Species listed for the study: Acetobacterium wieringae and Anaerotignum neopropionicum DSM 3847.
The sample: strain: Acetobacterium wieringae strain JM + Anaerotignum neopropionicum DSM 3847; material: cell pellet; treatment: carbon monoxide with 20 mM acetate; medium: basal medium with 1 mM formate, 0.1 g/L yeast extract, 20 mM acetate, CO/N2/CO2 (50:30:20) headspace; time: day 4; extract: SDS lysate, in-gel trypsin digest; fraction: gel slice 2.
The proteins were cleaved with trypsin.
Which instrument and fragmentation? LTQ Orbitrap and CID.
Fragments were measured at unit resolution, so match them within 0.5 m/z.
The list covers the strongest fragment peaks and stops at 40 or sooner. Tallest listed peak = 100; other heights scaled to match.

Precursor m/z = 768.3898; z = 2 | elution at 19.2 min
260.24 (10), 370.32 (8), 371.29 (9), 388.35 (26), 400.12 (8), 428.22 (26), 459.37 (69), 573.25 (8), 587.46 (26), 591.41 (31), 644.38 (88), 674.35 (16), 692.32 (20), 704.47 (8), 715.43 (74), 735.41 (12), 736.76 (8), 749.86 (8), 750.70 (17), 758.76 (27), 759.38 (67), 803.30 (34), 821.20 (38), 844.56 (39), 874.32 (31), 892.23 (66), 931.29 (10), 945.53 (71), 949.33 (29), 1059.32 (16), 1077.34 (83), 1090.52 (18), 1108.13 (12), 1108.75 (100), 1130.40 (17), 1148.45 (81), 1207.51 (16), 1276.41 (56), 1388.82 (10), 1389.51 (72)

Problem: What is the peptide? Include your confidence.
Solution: GAEAVYTEAGQAQIK
How sure: very strong

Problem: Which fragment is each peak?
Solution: {"260.24": "y2", "388.35": "y3", "459.37": "y4", "587.46": "y5", "644.38": "y6", "715.43": "y7", "844.56": "y8", "945.53": "y9", "1108.75": "y10", "1207.51": "y11", "704.47": "y13^2", "428.22": "b5", "591.41": "b6", "692.32": "b7", "821.20": "b8", "892.23": "b9", "949.33": "b10", "1077.34": "b11", "1148.45": "b12", "1276.41": "b13", "1389.51": "b14", "370.32": "y3-H2O", "371.29": "y3-NH3", "1090.52": "y10-H2O", "573.25": "b6-H2O", "674.35": "b7-H2O", "803.30": "b8-H2O", "874.32": "b9-H2O", "931.29": "b10-H2O", "1059.32": "b11-H2O", "1130.40": "b12-H2O", "400.12": "a5", "759.38": "prec-H2O^2"}

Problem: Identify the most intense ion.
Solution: Assignment for m/z 1108.75: y10, i.e. the last 10 residues (YTEAGQAQIK), charge 1+.

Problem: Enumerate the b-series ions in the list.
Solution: b5, b6, b7, b8, b9, b10, b11, b12, b13 and b14.

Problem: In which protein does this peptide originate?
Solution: LL-diaminopimelate aminotransferase (dapL, A0A1F2PM16, Acetobacterium wieringae), residues 301 to 315.

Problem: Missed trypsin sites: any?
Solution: No site was missed.